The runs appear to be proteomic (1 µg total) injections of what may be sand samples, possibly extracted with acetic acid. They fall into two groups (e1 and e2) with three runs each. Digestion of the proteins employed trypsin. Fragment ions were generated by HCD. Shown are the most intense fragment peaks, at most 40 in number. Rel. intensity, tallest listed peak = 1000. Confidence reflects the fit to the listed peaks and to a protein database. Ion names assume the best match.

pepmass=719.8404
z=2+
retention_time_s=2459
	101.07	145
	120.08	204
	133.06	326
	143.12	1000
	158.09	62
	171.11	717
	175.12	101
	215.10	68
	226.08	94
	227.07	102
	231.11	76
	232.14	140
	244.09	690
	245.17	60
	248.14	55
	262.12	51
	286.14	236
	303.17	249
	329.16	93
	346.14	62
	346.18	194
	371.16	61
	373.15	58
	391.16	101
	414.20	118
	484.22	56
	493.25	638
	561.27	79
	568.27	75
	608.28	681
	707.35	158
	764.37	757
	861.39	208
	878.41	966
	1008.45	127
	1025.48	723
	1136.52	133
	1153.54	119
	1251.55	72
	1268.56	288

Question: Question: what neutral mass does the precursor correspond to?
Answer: It comes to 1437.666 Da, via (m/z − 1.00728) × 2.

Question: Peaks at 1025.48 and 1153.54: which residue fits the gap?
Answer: The peaks are 128.06 apart, matching glutamine (Q) with residue mass 128.06.

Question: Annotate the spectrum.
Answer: 175.12 is y1 +R, 232.14 is y2 +G, 346.18 is y3 +N, 493.25 is y4 +F, 608.28 is y5 +D, 707.35 is y6 +V, 764.37 is y7 +G, 878.41 is y8 +N, 1025.48 is y9 +F, 1153.54 is y10 +Q, 1268.56 is y11 +D, 171.11 is b2 +AV, 286.14 is b3 +D, 414.20 is b4 +Q, 561.27 is b5 +F, 158.09 is y1-NH3, 329.16 is y3-NH3, 861.39 is y8-NH3, 1008.45 is y9-NH3, 1136.52 is y10-NH3, 568.27 is y10-H2O²⁺, 143.12 is a2, 215.10 is internal-VD, 244.09 is internal-DQ, 262.12 is internal-FN, 391.16 is internal-DQF, 101.07 is Imm-Q, 120.08 is Imm-F

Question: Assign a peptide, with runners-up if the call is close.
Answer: AVDQFNGVDFNGR
Confidence in the match: confident

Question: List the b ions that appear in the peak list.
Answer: b2, b3, b4 and b5.

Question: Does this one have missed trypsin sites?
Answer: None present.